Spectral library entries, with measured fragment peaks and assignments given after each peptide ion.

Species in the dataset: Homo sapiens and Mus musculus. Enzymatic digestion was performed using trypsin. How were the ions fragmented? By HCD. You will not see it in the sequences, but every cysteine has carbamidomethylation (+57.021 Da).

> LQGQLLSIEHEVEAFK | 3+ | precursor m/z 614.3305
110.071 20 imm H
120.081 48 imm F
129.066 7
129.102 27 y1-H2O
130.086 19 y1-NH3
131.118 100
136.075 8
147.113 38 y1
169.060 18
173.128 8 LS-CO internal
186.087 79 QG internal
197.128 7
199.180 12 LL-CO internal
201.123 7 LS internal
208.096 16
214.155 10 a2
225.123 34 b2-NH3
227.175 7 LL internal
242.149 58 b2
294.181 20 y2
297.119 33
299.171 56 b3
314.145 8 QGQ internal
365.224 14
382.209 7
410.203 16 b4-NH3
427.230 6 b4
430.218 12 y7++
494.259 12 y4
494.740 6 y8++
551.282 8 y9++
570.632 18
593.327 14 y5
594.797 42 y10++
596.263 6
602.652 7
651.340 39 y11++
695.317 8
707.881 30 y12++
708.874 7
709.354 6
722.372 20 y6
763.399 11 y13-NH3++
791.911 8 y14-NH3++
800.422 67 y14++
808.404 6
824.377 9
855.451 8 y15-H2O++
855.939 32 y15-NH3++
859.430 40 y7
864.450 7 y15++
895.414 12
970.462 6 y8-H2O
988.472 45 y8
1007.514 6
1008.502 10
1042.480 7
1101.555 25 y9
1106.582 6
1188.588 78 y10
1235.624 8
1301.670 30 y11
1306.661 10
1414.757 12 y12
Match confidence: confident